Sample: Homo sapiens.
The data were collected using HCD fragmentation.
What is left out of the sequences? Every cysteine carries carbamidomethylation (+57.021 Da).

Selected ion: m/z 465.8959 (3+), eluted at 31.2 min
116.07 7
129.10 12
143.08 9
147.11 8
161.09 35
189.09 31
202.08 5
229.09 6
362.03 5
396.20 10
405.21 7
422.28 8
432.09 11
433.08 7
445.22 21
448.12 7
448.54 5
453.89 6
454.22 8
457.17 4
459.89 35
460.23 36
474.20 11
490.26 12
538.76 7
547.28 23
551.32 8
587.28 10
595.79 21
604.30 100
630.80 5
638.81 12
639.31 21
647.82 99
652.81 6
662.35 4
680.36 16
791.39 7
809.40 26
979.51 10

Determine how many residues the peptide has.
12 residues in total.

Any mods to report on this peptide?
No.

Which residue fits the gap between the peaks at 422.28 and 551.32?
The residue mass of glutamate (E) is 129.04, which matches the gap of 129.04.

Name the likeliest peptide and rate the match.
1. TSNNGLEEEFKK [0.99]

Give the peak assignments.
604.30 y10 2+
647.82 y11 2+
460.23 precursor-NH3 3+
459.89 precursor-H2O 3+
161.09 a2
189.09 b2
809.40 y6
547.28 y9 2+
595.79 y10-NH3 2+
639.31 y11-NH3 2+
680.36 y5
490.26 y8 2+
129.10 y1-H2O
638.81 y11-H2O 2+
474.20 b5
979.51 y8
396.20 y6-H2O 2+
587.28 b6
422.28 y3
551.32 y4
147.11 y1
538.76 y9-NH3 2+
791.39 y6-H2O
405.21 y6 2+
229.09 internal NN
202.08 internal SN
457.17 b5-NH3
662.35 y5-H2O

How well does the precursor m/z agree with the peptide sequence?
Against the calculated m/z of 465.8965, the error is -1.4 ppm.

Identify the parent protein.
Receptor-type tyrosine-protein phosphatase alpha (PTPRA, P18433), residues 528 to 539.